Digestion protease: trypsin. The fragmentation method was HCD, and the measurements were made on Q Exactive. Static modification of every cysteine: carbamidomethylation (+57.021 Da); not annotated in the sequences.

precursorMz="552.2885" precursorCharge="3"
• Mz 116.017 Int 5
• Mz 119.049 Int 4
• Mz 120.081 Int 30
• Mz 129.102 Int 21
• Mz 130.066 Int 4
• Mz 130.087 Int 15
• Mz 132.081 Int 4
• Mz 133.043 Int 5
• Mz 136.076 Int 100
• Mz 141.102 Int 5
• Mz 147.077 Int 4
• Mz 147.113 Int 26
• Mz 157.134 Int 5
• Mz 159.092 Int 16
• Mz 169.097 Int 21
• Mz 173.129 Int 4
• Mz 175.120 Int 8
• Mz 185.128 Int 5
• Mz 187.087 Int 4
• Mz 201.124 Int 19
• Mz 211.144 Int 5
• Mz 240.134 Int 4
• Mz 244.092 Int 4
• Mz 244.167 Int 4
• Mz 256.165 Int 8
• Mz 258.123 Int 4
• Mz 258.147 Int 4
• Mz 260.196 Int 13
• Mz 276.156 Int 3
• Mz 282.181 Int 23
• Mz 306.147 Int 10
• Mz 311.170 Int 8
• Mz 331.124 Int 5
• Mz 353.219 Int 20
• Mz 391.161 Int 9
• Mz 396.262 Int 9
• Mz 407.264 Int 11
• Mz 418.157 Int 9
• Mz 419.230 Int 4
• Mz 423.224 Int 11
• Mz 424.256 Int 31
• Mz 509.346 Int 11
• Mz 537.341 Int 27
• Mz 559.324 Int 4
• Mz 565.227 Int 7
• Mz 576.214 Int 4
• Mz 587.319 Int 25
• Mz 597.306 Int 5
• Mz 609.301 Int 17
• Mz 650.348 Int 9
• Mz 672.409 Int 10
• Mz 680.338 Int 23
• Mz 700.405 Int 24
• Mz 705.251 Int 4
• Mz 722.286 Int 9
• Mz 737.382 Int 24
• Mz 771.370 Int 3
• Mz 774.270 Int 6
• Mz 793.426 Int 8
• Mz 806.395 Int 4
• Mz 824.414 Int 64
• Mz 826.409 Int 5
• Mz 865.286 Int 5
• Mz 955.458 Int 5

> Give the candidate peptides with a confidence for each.
LPAIAAYMSSNEFIK
Estimated confidence: 0.99

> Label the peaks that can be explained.
147.113: y1 +K, 260.196: y2 +I, 407.264: y3 +F, 650.348: y5 +NE, 737.382: y6 +S, 824.414: y7 +S, 955.458: y8 +M, 211.144: b2 +LP, 282.181: b3 +A, 537.341: b6 +IAA, 700.405: b7 +Y, 129.102: y1-H2O, 130.087: y1-NH3, 806.395: y7-H2O, 509.346: a6, 672.409: a7, 141.102: internal-PA-CO, 157.134: internal-AI-CO, 169.097: internal-PA, 185.128: internal-AI, 244.092: internal-NE, 256.165: internal-AIA, 306.147: internal-AAY, 331.124: internal-SNE, 353.219: internal-PAIA, 391.161: internal-NEF, 418.157: internal-SSNE, 419.230: internal-IAAY, 424.256: internal-PAIAA, 587.319: internal-PAIAAY, 120.081: imm(F), 136.076: imm(Y)

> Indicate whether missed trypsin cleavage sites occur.
There are none.